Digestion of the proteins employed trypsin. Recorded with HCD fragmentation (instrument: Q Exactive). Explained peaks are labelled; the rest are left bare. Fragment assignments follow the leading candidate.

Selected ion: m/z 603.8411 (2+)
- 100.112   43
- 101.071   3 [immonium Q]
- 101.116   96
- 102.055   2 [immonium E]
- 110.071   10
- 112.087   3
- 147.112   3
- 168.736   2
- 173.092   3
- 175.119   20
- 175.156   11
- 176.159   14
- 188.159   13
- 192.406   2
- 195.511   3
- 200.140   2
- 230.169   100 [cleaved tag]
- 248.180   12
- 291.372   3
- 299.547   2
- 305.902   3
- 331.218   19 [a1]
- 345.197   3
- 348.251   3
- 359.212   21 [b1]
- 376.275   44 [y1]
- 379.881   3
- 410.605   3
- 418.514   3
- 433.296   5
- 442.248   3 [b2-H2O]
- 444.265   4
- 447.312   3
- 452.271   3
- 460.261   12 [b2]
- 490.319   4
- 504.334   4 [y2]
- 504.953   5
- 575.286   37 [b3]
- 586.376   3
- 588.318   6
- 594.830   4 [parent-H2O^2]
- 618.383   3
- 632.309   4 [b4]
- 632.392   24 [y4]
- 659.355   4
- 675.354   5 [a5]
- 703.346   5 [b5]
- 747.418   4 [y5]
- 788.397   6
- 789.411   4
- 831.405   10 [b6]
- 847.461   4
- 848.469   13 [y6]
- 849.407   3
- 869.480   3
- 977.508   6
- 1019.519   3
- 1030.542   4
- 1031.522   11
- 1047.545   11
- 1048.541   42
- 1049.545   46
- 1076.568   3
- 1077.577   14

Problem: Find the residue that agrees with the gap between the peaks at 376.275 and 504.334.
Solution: Subtraction gives 128.059, which matches the residue mass of glutamine (Q) (128.059).

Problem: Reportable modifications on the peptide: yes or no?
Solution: Yes, it has a TMT 6/10/11-plex tag on the N-terminus and a TMT 6/10/11-plex tag on K7.

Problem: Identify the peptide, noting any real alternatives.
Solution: (+229.16)-ETDGAQK(+229.16)
Confidence: very strong, 99%

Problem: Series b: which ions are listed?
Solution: b1, b2, b3, b4, b5 and b6.